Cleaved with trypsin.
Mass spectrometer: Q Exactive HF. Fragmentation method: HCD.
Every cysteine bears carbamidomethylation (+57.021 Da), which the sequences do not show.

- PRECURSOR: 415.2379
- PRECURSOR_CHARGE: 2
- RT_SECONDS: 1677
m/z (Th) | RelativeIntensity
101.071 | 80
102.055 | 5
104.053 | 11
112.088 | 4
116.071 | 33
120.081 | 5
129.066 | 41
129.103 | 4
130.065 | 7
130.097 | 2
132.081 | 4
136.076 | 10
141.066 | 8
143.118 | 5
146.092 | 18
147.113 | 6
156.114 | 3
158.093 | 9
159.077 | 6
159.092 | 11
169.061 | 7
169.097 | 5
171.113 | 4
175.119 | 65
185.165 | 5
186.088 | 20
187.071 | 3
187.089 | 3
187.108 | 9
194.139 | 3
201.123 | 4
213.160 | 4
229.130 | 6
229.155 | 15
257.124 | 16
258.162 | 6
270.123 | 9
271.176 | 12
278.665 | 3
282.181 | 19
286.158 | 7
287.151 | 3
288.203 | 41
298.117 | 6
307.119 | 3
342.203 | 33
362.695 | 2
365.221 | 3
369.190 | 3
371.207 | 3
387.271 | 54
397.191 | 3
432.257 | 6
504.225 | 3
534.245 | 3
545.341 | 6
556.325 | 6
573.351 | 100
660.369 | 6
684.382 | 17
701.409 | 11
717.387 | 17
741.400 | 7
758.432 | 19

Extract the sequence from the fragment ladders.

Precursor at m/z 415.2379 and 2+, hence neutral mass 828.461 Da.

y series, read from the C-terminus, starting from water plus a proton (19.018):
y1 175.119: +156.101 = R
y2 288.203: +113.084 = L/I
y3 387.271: +99.068 = V
y4 573.351: +186.080 = W
y5 701.409: +128.058 = Q
y6 758.432: +57.023 = G
Spacing between the final y ion and MH+: 71.04 = A

b ions read from the N-terminal end; the starting point is a proton (1.007):
b? 129.066: +128.059 = a gap (could be Q, or A + G, in either order)
b? 257.124: +128.058 = Q

The peptide that matches is AGQWVIR, with a calculated mass of 828.461 Da. The ladders do not distinguish L from I.

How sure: near certain, 99%
Fragment ions:
- 573.351: y4+
- 101.071: a2+
- 175.119: y1+
- 387.271: y3+
- 129.066: b2+
- 288.203: y2+
- 186.088: internal GQ
- 758.432: y6+
- 684.382: y5-NH3+
- 257.124: b3+
- 271.176: y2-NH3+
- 701.409: y5+
- 159.092: imm(W)
- 158.093: y1-NH3+
- 741.400: y6-NH3+
- 286.158: internal WV
- 556.325: y4-NH3+
- 258.162: internal WV-CO
- 229.130: a3+
- 185.165: internal VI-CO
- 112.088: imm(R-NH3)
- 213.160: internal VI
- 187.089: internal GQ M+1
- 371.207: y6-NH3++
- 278.665: y4-NH3++